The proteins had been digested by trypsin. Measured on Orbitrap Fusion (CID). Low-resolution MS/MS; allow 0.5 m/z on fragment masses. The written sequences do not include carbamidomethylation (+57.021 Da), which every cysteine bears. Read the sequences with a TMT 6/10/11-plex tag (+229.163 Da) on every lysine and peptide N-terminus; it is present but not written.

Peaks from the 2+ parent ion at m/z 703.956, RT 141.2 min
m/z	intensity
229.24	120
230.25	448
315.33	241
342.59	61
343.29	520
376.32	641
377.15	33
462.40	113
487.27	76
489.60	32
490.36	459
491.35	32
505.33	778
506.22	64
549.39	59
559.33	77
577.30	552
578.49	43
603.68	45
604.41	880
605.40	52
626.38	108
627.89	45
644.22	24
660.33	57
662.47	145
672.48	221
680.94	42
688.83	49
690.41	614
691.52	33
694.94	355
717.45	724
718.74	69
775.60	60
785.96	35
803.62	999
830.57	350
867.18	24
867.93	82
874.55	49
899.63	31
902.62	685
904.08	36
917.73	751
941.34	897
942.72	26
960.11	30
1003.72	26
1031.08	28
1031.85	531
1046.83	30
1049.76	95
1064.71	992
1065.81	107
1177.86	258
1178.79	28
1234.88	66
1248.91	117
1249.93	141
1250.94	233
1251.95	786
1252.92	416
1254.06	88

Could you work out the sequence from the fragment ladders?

The 2+ precursor at m/z 703.956 corresponds to a neutral mass of 1405.897 Da.

y ladder, starting at 19.018 for water plus a proton, read from the C-terminus:
y1 376.32: +357.30 = K(+229.16)
y2 505.33: +129.01 = E
y3 604.41: +99.08 = V
y4 717.45: +113.04 = L/I
y5 830.57: +113.12 = L/I
y6 917.73: +87.16 = S
y7 1064.71: +146.98 = F
The whole peptide (MH+) lies 342.19 above the last y ion, matching L/I with the terminal +229.16

b series from the N-terminal end, starting value H+ (1.007):
b1 343.29: +342.28 = L/I with the terminal +229.16
b2 490.36: +147.07 = F
b3 577.30: +86.94 = S
b4 690.41: +113.11 = L/I
b5 803.62: +113.21 = L/I
b6 902.62: +99.00 = V
Between the last b ion and the whole peptide (MH+ - H2O): 486.27 = a mass that would fit E + K(+229.16)

Answer: the peptide is LFSLLVEK, with calculated mass 1405.895 Da. The mass differences alone cannot distinguish L from I.

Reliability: 0.99
Matched peaks: 315.33 (a_1), 343.29 (b_1), 376.32 (y_1), 377.15 (y_1 13C), 462.40 (a_2), 487.27 (y_2-18), 490.36 (b_2), 491.35 (b_2 13C), 505.33 (y_2), 506.22 (y_2 13C), 549.39 (a_3), 559.33 (b_3-18), 577.30 (b_3), 578.49 (b_3 13C), 604.41 (y_3), 605.40 (y_3 13C), 662.47 (a_4), 672.48 (b_4-18), 690.41 (b_4), 691.52 (b_4 13C), 694.94 (precursor-18^2), 717.45 (y_4), 775.60 (a_5), 803.62 (b_5), 830.57 (y_5), 874.55 (a_6), 899.63 (y_6-18), 902.62 (b_6), 917.73 (y_6), 1003.72 (a_7), 1064.71 (y_7), 1065.81 (y_7 13C)